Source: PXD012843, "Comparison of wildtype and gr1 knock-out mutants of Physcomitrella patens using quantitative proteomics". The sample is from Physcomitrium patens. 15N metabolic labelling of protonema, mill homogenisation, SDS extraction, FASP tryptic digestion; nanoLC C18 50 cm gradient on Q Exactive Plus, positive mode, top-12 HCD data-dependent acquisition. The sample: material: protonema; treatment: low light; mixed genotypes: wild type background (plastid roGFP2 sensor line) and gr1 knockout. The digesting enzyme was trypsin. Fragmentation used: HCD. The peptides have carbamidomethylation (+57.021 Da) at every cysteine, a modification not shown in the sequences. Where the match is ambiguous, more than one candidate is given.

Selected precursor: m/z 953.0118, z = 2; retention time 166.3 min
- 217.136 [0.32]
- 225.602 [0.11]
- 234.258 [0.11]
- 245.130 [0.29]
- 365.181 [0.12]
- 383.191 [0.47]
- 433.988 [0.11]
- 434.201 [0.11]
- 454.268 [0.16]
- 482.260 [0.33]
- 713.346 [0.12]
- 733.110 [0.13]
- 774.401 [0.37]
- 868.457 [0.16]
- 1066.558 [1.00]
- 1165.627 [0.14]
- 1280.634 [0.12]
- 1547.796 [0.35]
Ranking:
#1 MILPGLDVPTPAPEEVAR, 90%
Formula: C85H141N21O26S; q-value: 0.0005; Protein match: Fructose-bisphosphate aldolase (LOC112277134, A0A2K1IEB9); Position in protein: 280-297; Organism: Physcomitrium patens
Fragment annotation:
217.136  a2
245.130  b2
383.191  PGLD internal
482.260  PGLDV internal
774.401  y15++
868.457  y8
1066.558  y10
1165.627  y11
1280.634  y12
1547.796  y15